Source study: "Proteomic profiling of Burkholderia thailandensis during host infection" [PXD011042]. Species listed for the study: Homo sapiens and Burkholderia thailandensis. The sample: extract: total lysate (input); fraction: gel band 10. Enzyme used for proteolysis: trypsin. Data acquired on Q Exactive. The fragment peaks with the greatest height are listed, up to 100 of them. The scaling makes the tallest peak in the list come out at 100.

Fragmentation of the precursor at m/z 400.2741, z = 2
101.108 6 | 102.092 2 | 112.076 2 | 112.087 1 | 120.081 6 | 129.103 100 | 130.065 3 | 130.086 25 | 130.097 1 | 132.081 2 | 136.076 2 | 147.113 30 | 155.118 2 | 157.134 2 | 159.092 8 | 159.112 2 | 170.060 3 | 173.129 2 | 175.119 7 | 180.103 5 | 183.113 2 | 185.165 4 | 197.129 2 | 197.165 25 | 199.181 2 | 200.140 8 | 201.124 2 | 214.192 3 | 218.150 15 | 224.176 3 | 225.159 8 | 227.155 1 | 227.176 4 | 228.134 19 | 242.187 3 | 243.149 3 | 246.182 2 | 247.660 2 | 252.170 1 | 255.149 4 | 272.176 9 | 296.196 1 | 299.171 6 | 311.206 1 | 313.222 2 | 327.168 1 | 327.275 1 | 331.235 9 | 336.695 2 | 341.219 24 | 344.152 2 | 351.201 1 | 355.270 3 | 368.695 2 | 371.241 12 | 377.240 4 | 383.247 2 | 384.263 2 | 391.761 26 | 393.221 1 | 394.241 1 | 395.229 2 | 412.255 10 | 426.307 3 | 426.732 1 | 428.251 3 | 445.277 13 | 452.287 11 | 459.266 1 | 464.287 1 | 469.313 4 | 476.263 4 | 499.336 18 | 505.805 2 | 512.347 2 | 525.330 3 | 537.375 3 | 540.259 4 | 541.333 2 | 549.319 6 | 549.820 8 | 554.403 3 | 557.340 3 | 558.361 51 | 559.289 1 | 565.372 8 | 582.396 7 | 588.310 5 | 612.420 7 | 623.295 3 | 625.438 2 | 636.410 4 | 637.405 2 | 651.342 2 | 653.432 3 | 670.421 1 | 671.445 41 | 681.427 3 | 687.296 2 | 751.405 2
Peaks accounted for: 147.113 y1+, 218.150 y2+, 331.235 y3+, 445.277 y4+, 558.361 y5+, 671.445 y6+, 242.187 b2+, 355.270 b3+, 469.313 b4+, 582.396 b5+, 653.432 b6+, 129.103 y1-H2O+, 130.086 y1-NH3+, 200.140 y2-H2O+, 201.124 y2-NH3+, 313.222 y3-H2O+, 428.251 y4-NH3+, 541.333 y5-NH3+, 224.176 b2-H2O+, 225.159 b2-NH3+, 452.287 b4-NH3+, 565.372 b5-NH3+, 636.410 b6-NH3+, 101.108 a1+, 214.192 a2+, 327.275 a3+, 554.403 a5+, 625.438 a6+, 391.761 p-NH3++, 199.181 II-CO internal, 227.176 II internal, 228.134 IN internal, 299.171 NLA internal, 341.219 IIN internal, 412.255 INLA internal
Assignment: KIINLAK (0.99)
Mods: none
Precursor mass error: +1.2 ppm
Explained intensity: 67%
Cleavages seen: 6 of 6
Neutral mass: 798.534 Da
Residues whose order the peaks leave open: none